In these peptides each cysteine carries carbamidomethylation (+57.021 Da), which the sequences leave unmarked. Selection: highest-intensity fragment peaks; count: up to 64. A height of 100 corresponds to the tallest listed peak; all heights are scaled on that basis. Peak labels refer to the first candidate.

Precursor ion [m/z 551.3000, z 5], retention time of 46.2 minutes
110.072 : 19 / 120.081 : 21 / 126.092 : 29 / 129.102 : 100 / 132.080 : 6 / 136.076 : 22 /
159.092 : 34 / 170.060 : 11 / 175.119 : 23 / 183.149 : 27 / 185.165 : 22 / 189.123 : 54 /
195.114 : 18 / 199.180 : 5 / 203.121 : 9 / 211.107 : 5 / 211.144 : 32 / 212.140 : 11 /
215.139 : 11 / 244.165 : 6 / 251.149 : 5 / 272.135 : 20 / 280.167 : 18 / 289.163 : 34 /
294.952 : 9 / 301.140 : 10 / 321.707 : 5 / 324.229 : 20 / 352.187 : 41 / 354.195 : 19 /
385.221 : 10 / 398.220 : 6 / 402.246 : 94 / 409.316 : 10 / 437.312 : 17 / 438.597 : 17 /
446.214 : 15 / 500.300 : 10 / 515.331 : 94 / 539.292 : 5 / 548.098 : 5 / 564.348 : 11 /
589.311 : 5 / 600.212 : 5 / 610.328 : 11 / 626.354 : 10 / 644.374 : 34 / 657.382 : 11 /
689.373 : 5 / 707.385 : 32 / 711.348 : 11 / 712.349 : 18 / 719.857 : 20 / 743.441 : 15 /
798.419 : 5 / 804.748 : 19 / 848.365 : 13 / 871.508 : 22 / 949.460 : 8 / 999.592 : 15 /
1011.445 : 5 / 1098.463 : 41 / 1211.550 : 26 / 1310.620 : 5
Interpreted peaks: imm F = 120.08, imm Y = 136.08, imm W = 159.09, y1 = 175.12, b2-NH3 = 211.14, y2-NH3 = 272.14, y2 = 289.16, b3-NH3 = 324.23, y3-NH3 = 385.22, y3 = 402.25, y10+++ = 438.60, y8++ = 500.30, y4 = 515.33, y9++ = 564.35, y5-H2O = 626.35, y5 = 644.37, y10++ = 657.38, b11-NH3++ = 711.35, b11++ = 719.86, y6 = 743.44, y7 = 871.51, y8 = 999.59
Proposed sequence: KVISYWRNEFDWKKQVEILNR isolated at M+1 (fairly confident, 90%)
Molecular formula: C128H195N35O33
Theoretical neutral mass: 2750.4657 Da
Matched intensity: 45%
Precursor neutral mass: 2751.464 Da (M+1 peak)
Residues the ladder does not order: K1-D11

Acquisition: Species: Homo sapiens. Cleavage enzyme: trypsin. Ions fragmented via HCD.